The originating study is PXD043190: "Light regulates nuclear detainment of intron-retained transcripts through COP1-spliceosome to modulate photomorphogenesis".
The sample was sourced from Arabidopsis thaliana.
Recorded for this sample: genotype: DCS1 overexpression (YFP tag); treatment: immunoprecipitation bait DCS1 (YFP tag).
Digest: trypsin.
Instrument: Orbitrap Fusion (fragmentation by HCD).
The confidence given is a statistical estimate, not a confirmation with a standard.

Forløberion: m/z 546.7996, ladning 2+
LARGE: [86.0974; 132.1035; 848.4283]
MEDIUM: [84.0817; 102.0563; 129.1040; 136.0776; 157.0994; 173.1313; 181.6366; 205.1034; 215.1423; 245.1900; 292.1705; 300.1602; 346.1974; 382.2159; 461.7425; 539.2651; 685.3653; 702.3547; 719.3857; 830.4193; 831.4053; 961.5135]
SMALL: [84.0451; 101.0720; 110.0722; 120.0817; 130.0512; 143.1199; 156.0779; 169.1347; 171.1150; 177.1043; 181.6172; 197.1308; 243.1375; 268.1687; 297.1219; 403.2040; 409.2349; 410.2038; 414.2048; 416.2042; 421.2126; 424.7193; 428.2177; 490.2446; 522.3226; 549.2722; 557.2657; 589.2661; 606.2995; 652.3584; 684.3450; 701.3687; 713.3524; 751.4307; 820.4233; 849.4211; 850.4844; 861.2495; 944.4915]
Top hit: YKEQGLEIL (near certain, 99%)
Formula: C50H81N11O16
Mass error: -1.5 ppm
Intensity explained: 68%
Backbone bonds with an ion: 7 of 8
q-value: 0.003
Source protein: Probable glutathione peroxidase 2 (GPX2, O04922)
Species: Arabidopsis thaliana
Annotated peaks: 132.1035 is y1 +L; 245.1900 is y2 +I; 292.1705 is b2 +YK; 421.2126 is b3 +E; 549.2722 is b4 +Q; 606.2995 is b5 +G; 719.3857 is b6 +L; 848.4283 is b7 +E; 424.7193 is b7^2; 961.5135 is b8 +I; 403.2040 is b3-H2O; 589.2661 is b5-NH3; 701.3687 is b6-H2O; 702.3547 is b6-NH3; 830.4193 is b7-H2O; 831.4053 is b7-NH3; 416.2042 is b7-NH3^2; 944.4915 is b8-NH3; 143.1199 is int GL-CO; 171.1150 is int GL; 215.1423 is int LE-CO; 243.1375 is int LE; 300.1602 is int GLE; 428.2177 is int EQGL; 84.0451 is imm E-H2O; 84.0817 is imm K-NH3; 86.0974 is imm L/I; 101.0720 is imm Q; 102.0563 is imm E; 136.0776 is imm Y